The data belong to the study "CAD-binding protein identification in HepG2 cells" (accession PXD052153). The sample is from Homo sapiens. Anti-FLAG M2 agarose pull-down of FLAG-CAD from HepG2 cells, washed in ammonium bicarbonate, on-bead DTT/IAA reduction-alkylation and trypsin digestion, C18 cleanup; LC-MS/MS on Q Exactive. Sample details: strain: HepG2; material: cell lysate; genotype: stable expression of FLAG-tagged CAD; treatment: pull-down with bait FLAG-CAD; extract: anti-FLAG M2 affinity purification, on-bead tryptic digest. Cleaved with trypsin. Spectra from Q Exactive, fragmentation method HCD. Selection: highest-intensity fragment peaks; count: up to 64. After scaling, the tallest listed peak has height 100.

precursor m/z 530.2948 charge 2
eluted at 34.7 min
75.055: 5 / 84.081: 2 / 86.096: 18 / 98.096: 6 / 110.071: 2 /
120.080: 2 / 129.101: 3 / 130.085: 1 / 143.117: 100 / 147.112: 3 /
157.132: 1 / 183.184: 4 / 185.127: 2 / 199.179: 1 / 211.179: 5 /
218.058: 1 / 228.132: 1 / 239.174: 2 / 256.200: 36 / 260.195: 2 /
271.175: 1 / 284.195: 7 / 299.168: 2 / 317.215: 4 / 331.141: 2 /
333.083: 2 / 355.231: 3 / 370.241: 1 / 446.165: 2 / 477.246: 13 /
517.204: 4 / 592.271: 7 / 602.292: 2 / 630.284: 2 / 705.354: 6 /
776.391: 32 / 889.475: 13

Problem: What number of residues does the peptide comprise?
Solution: The peptide has 9 residues.

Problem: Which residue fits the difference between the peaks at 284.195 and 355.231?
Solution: Spacing 71.036 -> alanine (A), residue mass 71.037.

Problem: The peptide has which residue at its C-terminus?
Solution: The residue is lysine (K).

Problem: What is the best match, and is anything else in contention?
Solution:
  [Carbamidomethyl]-ILALDC[Carbamidomethyl]GLK - 90%

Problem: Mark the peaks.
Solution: imm. K-NH3 84.081, imm. L/I 86.096, y1-H2O+ 129.101, y1-NH3+ 130.085, a1+ 143.117, y1+ 147.112, internal-LA-CO 157.132, internal-LA 185.127, internal-C[Carbamidomethyl]G 218.058, a2+ 256.200, y2+ 260.195, b2+ 284.195, y3+ 317.215, internal-C[Carbamidomethyl]GL 331.141, internal-DC[Carbamidomethyl]G 333.083, b3+ 355.231, internal-LDC[Carbamidomethyl]G 446.165, y4+ 477.246, y5+ 592.271, y6+ 705.354, y7+ 776.391, y8+ 889.475

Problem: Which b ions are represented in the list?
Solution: b2 and b3.

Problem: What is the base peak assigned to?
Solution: The signal at m/z 143.117 is annotated a1+: the first residue (I), charge 1+, minus CO.